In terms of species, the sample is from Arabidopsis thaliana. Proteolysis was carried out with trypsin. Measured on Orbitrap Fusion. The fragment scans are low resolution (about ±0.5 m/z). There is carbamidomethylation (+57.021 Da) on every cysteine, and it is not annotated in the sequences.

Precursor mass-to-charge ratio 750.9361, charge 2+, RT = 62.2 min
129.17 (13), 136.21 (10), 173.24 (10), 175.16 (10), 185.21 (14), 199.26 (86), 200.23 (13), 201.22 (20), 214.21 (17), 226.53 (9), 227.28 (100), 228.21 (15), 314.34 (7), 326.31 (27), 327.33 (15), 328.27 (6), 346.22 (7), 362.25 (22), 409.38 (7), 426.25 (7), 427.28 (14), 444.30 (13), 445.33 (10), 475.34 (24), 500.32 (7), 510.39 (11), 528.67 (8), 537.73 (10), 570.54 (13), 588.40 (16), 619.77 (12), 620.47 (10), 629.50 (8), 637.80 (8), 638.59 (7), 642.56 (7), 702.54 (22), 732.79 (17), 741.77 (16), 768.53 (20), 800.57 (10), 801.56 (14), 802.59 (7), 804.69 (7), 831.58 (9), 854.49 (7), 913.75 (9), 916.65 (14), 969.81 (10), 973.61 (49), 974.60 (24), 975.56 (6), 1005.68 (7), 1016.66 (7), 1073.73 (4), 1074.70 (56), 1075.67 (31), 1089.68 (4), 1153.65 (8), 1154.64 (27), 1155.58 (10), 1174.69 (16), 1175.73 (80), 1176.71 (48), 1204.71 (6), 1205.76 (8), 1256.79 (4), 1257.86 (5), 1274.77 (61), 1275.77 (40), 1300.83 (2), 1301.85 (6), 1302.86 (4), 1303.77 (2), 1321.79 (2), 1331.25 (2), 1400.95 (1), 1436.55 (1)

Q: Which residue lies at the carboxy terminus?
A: Lysine, symbol K.

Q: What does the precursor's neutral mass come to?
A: The value is 1499.858 Da, the product of (m/z − 1.00728) and 2.

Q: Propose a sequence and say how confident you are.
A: {"LIVTTGDVNIINTK": 0.99}

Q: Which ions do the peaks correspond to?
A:
y(1)-H2O 129.17
a(2) 199.26
b(2) 227.28
b(3) 326.31
y(3) 362.25
b(4)-H2O 409.38
b(4) 427.28
y(4) 475.34
a(5) 500.32
b(5)-H2O 510.39
y(5) 588.40
y(12) 2+ 637.80
y(6) 702.54
y(7) 801.56
y(7) isotope 802.59
y(8) 916.65
y(9) 973.61
y(9) isotope 974.60
y(10) 1074.70
y(10) isotope 1075.67
y(11) 1175.73
y(11) isotope 1176.71
y(12)-H2O 1256.79
y(12)-NH3 1257.86
y(12) 1274.77
y(12) isotope 1275.77